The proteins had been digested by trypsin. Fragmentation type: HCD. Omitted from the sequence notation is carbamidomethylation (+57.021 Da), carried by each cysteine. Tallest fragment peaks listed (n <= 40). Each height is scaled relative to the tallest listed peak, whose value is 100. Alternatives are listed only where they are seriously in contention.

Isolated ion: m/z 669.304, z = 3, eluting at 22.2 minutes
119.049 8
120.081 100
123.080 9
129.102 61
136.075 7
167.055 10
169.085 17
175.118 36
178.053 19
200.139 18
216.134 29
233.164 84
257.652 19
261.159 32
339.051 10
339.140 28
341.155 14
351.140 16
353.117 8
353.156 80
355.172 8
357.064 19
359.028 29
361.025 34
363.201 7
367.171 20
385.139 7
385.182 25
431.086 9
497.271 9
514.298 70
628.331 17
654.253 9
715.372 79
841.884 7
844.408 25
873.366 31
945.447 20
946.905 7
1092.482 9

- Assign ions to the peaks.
  175.118 y1, 514.298 y4, 257.652 y4(2+), 628.331 y5, 715.372 y6, 844.408 y7, 945.447 y8, 1092.482 y9, 873.366 y14(2+), 946.905 y15(2+), 261.159 b2, 497.271 y4-17, 233.164 a2, 216.134 int(SK), 363.201 int(FSK), 120.081 imm. F, 136.075 imm. Y

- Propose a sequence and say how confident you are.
  IFSKYCDM(ox)TESNPLER, 99%

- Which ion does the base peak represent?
  m/z 120.081 is labelled imm. F, which refers to the immonium ion of phenylalanine.

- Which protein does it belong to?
  Cysteine-rich secretory protein 1 (CRISP1, P54107), residues 77 to 92.

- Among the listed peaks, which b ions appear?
  b2.

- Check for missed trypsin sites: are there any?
  1: after K4.